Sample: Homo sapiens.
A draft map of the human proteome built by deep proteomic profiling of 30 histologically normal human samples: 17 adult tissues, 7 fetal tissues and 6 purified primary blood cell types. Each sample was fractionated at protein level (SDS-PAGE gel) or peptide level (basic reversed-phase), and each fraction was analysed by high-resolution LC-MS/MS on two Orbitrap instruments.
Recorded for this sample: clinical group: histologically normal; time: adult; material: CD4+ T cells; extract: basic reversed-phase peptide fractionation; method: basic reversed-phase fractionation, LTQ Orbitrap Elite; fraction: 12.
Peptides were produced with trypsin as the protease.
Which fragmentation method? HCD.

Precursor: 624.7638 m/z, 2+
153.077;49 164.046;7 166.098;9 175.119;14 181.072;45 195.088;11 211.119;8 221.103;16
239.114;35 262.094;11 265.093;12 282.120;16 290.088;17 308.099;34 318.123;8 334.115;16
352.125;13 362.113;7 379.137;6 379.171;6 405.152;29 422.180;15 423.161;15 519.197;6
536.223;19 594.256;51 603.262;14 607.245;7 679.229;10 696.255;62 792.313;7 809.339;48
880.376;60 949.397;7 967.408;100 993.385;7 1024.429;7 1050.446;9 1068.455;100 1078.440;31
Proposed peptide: (carb)-HTSALC(cam)NSC(cam)R
Conf.: near certain
Elemental formula: C46H77N19O18S2
Monoisotopic mass: 1247.5135 Da
Share of listed intensity explained: 65%
Protein match: Talin-1 (TLN1, Q9Y490)
Location: 1501-1510
Measured neutral mass: 1247.513 Da
Residues whose order the peaks leave open: S8-C9
Annotation: 153.077 a1, 175.119 y1, 181.072 b1, 282.120 b2, 318.123 y2-17, 362.113 int C(cam)NS, 405.152 y3-17, 422.180 y3, 519.197 y4-17, 536.223 y4, 679.229 y5-17, 696.255 y5, 792.313 y6-17, 809.339 y6, 880.376 y7, 949.397 y8-18, 967.408 y8, 1050.446 y9-18, 1068.455 y9